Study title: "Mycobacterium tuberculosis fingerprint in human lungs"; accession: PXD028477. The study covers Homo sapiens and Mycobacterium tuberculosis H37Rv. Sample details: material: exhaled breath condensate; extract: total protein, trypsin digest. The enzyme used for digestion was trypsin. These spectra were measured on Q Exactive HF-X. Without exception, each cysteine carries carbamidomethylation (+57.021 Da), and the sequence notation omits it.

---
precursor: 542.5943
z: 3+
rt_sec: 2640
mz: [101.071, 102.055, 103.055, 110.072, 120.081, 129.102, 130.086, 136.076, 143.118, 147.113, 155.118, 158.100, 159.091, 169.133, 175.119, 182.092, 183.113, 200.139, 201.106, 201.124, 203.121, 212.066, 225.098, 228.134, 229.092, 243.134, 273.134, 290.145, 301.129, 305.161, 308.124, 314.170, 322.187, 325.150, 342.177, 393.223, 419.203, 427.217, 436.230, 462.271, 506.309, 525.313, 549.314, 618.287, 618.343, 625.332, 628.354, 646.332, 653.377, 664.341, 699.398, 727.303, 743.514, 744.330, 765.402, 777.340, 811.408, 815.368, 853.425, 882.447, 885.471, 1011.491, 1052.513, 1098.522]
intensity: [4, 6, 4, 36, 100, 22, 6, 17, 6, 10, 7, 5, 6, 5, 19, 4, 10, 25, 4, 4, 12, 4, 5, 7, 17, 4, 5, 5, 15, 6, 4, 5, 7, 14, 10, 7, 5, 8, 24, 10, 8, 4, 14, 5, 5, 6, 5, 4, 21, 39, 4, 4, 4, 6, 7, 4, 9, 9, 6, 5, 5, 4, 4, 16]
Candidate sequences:
1) NLYHSEAFS[Formyl]INFR [fairly high, 90%]
Monoisotopic mass: 1624.7634 Da
Backbone bonds with an ion: 10 of 12
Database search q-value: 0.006
Protein match: Alpha-1-antiproteinase (SERPINA1, P34955)
Taxon: Bos taurus
Precursor neutral mass: 1624.761 Da
Stretches of unproven order: N1-L2, Y3-H4
Fragment annotation:
mz,ion
102.06,imm E
110.07,imm H
120.08,imm F
136.08,imm Y
175.12,y1
200.14,a2
225.10,internal HS
228.13,b2
273.13,internal YH-CO
301.13,internal YH
305.16,y2-NH3
322.19,y2
419.20,y3-NH3
436.23,y3
549.31,y4
646.33,y5-H2O
664.34,y5
727.30,b6-NH3
744.33,b6
811.41,y6
815.37,b7
882.45,y7
1011.49,y8
1098.52,y9